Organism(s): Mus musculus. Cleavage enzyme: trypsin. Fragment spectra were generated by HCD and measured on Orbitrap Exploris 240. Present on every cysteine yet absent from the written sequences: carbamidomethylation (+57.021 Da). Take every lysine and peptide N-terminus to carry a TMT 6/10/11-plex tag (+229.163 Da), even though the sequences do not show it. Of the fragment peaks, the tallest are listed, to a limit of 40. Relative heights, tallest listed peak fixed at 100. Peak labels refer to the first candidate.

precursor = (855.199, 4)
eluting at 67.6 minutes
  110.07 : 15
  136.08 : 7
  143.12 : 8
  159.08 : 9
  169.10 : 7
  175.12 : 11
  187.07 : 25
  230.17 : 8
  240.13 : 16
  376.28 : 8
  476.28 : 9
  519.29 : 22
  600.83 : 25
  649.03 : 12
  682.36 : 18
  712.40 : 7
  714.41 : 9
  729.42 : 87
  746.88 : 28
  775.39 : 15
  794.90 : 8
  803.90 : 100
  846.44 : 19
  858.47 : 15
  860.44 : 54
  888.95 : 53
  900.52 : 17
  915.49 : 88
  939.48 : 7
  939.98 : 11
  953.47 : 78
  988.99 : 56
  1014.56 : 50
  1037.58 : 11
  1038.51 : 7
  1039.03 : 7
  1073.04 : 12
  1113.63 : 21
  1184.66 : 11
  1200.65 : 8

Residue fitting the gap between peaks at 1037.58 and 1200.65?
The gap comes to 163.07. The residue that fits is tyrosine (Y), residue mass 163.06.

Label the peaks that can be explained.
175.12 y1 +R; 476.28 y4 +TVT; 729.42 y7 +PGV; 858.47 y8 +E; 915.49 y9 +G; 1014.56 y10 +V; 1113.63 y11 +V; 1184.66 y12 +A; 900.52 b6; 1037.58 b7 +H; 519.29 b7++; 1200.65 b8 +Y; 600.83 b8++; 682.36 b9++ +Y; 746.88 b10++ +E; 775.39 b11++ +G; 803.90 b12++ +G; 860.44 b13++ +I; 888.95 b14++ +G; 953.47 b15++ +E; 988.99 b16++ +A; 712.40 y7-NH3; 794.90 b12-H2O++; 1073.04 b18-H2O++; 159.08 internal-SA; 187.07 internal-EG; 110.07 imm(H); 136.08 imm(Y); 230.17 intact tag

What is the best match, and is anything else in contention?
ILTVEDHYYEGGIGEAVSAAVVGEPGVTVTR
Reliability: 99%
Next best: n/a

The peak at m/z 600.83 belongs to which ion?
m/z 600.83 is labelled b8++, which refers to the first 8 residues (ILTVEDHY), charge 2+.

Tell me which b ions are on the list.
b6, b7, b8, b9, b10, b11, b12, b13, b14, b15 and b16.